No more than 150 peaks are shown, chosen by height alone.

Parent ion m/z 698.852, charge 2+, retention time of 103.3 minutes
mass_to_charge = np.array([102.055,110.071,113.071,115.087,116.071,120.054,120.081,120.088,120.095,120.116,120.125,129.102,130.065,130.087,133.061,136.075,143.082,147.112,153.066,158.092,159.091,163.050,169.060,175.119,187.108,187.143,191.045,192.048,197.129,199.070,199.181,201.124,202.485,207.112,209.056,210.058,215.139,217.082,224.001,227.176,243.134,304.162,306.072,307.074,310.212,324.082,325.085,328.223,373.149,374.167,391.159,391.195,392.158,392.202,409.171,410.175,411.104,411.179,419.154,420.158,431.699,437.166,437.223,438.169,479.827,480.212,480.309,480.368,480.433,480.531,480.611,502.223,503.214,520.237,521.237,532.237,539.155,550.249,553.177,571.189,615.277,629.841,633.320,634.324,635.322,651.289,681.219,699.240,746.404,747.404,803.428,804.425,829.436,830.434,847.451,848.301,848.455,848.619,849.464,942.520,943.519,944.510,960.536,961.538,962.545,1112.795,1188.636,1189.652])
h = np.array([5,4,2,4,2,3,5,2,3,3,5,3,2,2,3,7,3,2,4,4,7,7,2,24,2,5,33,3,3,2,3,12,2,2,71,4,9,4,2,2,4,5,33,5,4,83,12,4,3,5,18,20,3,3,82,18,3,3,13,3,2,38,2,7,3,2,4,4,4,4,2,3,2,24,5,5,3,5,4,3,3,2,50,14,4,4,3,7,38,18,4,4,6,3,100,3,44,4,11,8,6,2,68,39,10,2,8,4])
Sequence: EGDILTLLESER, carrying a sodium ion in place of a proton (+21.982 Da) at an undetermined site 0.90
Taxon: Drosophila melanogaster
Labelled peaks: 175.12 [y1+], 304.16 [y2+], 391.20 [y3+], 520.24 [y4+], 633.32 [y5+], 746.40 [y6+], 847.45 [y7+], 960.54 [y8+], 209.06 [b2+], 324.08 [b3+], 437.17 [b4+], 550.25 [b5+], 158.09 [y1-NH3+], 374.17 [y3-NH3+], 502.22 [y4-H2O+], 503.21 [y4-NH3+], 829.44 [y7-H2O+], 942.52 [y8-H2O+], 191.05 [b2-H2O+], 306.07 [b3-H2O+], 419.15 [b4-H2O+], 532.24 [b5-H2O+], 409.17 [a4+], 187.14 [internal LT-CO], 197.13 [internal LT-H2O], 199.07 [internal ES-H2O], 199.18 [internal IL-CO], 215.14 [internal LT], 217.08 [internal ES], 227.18 [internal IL], 243.13 [internal LE], 310.21 [internal ILT-H2O], 328.22 [internal ILT], 102.06 [immonium E], 192.05 [b2-H2O+ M+1], 210.06 [b2+ M+1], 307.07 [b3-H2O+ M+1], 325.09 [b3+ M+1], 410.18 [a4+ M+1], 411.18 [a4+ M+2], 420.16 [b4-H2O+ M+1], 438.17 [b4+ M+1], 521.24 [y4+ M+1], 634.32 [y5+ M+1], 635.32 [y5+ M+2], 747.40 [y6+ M+1], 830.43 [y7-H2O+ M+1], 848.46 [y7+ M+1], 849.46 [y7+ M+2], 943.52 [y8-H2O+ M+1], 961.54 [y8+ M+1], 962.55 [y8+ M+2]

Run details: The biological source of the sample is Drosophila melanogaster. Proteolysis: trypsin. Note that the data were acquired on Q Exactive with HCD fragmentation.